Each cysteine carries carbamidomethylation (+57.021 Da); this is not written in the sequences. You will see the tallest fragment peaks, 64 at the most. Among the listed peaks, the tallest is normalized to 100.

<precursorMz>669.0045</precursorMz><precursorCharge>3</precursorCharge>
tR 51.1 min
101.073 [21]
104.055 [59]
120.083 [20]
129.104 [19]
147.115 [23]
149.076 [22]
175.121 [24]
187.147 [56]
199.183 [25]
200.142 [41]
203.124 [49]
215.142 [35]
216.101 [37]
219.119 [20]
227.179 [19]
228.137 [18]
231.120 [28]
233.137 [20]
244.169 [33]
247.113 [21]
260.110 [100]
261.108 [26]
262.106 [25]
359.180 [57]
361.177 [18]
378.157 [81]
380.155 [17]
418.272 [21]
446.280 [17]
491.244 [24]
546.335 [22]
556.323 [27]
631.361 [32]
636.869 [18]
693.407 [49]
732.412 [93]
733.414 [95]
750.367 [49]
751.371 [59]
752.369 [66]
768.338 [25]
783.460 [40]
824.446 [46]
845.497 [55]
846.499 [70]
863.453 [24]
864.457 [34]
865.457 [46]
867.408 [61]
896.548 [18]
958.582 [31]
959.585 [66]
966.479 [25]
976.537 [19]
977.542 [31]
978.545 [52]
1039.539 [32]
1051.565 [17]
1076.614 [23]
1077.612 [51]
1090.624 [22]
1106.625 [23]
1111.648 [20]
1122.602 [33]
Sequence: NINSHSDVVSQMFQGTIK
Estimated confidence: 90%
Formula: C85H137N25O29S | Theoretical neutral mass: 2003.9735 Da | Mass error: +9.1 ppm | Intensity explained: 21% | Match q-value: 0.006
Fragment assignments: 147.115 = y1; 418.272 = y4; 546.335 = y5; 693.407 = y6; 824.446 = y7; 1039.539 = y9; 228.137 = b2; 768.338 = b7; 867.408 = b8; 966.479 = b9; 129.104 = y1-18; 200.142 = a2; 101.073 = Q immonium; 104.055 = M immonium; 120.083 = F immonium

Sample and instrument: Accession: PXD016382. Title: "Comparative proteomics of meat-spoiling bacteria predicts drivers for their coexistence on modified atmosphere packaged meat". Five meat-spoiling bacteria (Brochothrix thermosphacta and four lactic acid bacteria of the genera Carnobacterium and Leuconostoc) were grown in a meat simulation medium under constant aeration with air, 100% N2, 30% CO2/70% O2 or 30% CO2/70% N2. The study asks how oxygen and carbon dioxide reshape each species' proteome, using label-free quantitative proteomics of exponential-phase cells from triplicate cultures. The sample: material: bacterial cells; medium: meat simulation medium; time: exponential growth phase. Enzyme: trypsin. Fragment spectra were generated by HCD and measured on Q Exactive HF-X.